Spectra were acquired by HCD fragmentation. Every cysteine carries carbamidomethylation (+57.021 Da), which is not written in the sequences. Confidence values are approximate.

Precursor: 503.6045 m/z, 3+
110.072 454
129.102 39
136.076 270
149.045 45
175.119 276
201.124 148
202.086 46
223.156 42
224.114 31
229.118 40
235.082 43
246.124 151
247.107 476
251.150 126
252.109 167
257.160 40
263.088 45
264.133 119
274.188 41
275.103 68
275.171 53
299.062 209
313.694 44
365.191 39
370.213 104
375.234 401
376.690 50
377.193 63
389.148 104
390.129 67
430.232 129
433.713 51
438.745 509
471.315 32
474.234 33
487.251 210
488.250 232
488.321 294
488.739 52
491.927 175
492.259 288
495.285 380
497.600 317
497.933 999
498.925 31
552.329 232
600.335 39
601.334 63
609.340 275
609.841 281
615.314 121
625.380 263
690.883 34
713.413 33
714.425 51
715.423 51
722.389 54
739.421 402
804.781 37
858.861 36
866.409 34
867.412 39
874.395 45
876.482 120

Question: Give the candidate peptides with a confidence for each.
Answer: QYDLLHNHLTVR
ID confidence: 99%
Runners-up: n/a

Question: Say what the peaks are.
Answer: p-NH3^3 at 497.93, y7^2 at 438.75, Imm-H at 110.07, y6 at 739.42, y3 at 375.23, y8^2 at 495.29, p-H2O^3 at 497.60, y4 at 488.32, y10^2 M+1 at 609.84, y1 at 175.12, y10^2 at 609.34, Imm-Y at 136.08, y5 at 625.38, int. HN at 252.11, int. TV at 201.12, y7-NH3^2 at 430.23, int. LH at 251.15, b5-H2O at 615.31, y7 at 876.48, a2 at 264.13, y6^2 at 370.21, b3-H2O at 389.15, b2-NH3 at 275.10, b3-NH3 at 390.13, y6-NH3 at 722.39, b7-H2O^2 at 433.71, b6-H2O^2 at 376.69, int. LH-CO at 223.16, y2 at 274.19, int. DL at 229.12, y2-NH3 at 257.16, b7-NH3 at 867.41, int. LHN at 365.19, y10-H2O^2 at 600.34, b7-H2O at 866.41, y11^2 at 690.88, int. HN-CO at 224.11

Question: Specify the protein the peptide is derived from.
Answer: Synaptotagmin-17 (SYT17, Q9BSW7), residues 193 to 204.

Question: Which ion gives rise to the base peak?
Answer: At m/z 497.933: p-NH3^3, corresponding to the whole peptide after loss of ammonia.

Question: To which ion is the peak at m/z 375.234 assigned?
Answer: m/z 375.234 is identified as y3, representing the last 3 residues (TVR), charge 1+.